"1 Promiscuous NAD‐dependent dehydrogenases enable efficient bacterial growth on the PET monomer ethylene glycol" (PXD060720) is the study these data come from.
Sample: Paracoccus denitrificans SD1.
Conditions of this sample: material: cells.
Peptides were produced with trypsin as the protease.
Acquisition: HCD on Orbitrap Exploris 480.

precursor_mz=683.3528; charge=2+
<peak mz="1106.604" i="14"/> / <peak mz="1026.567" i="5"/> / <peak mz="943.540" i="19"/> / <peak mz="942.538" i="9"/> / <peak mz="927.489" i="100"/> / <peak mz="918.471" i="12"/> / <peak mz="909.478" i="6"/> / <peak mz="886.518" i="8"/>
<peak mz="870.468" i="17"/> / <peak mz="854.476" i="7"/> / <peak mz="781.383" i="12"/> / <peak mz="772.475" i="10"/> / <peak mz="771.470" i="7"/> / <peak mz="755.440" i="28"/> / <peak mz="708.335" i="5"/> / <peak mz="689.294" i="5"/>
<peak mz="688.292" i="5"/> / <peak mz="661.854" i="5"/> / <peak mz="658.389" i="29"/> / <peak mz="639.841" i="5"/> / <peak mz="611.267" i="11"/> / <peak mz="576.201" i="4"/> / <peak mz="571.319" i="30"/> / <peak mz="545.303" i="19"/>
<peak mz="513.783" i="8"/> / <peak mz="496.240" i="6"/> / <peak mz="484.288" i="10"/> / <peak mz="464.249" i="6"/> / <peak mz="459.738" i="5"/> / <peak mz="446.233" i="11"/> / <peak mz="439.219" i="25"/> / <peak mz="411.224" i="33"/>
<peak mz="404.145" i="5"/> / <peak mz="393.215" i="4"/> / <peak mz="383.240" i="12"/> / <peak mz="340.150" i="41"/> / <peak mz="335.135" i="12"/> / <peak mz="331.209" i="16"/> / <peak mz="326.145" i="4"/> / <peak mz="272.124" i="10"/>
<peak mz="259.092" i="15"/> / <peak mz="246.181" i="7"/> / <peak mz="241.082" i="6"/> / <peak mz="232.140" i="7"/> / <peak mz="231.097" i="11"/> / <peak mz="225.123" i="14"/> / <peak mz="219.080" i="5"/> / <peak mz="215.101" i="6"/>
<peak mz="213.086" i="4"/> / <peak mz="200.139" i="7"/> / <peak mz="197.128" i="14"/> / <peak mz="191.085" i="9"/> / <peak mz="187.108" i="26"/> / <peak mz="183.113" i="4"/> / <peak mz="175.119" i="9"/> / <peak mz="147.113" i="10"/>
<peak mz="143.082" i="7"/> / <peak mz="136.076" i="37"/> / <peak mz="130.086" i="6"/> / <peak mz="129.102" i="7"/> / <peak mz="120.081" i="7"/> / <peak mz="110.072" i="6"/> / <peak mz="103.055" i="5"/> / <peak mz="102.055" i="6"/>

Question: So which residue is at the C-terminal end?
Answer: K (lysine).

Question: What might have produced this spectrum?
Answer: (-17.03)-QIDVGDALSTHVK
Confidence: confident
Could also be: none in contention

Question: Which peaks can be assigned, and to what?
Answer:
- y1, 147.113
- y2, 246.181
- y3, 383.240
- y4, 484.288
- y5, 571.319
- y7, 755.440
- y8, 870.468
- y9, 927.489
- y9++, 464.249
- y10, 1026.567
- y10++, 513.783
- b2, 225.123
- b3, 340.150
- b4, 439.219
- b5, 496.240
- b6, 611.267
- y1-H2O, 129.102
- y1-NH3, 130.086
- y9-H2O, 909.478
- a2, 197.128
- a4, 411.224
- internal DV-CO, 187.108
- internal DV, 215.101
- internal DVG, 272.124
- internal STH, 326.145
- immonium H, 110.072

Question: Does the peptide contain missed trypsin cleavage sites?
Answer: No missed cleavages.

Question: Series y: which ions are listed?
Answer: y1, y2, y3, y4, y5, y7, y8, y9 and y10.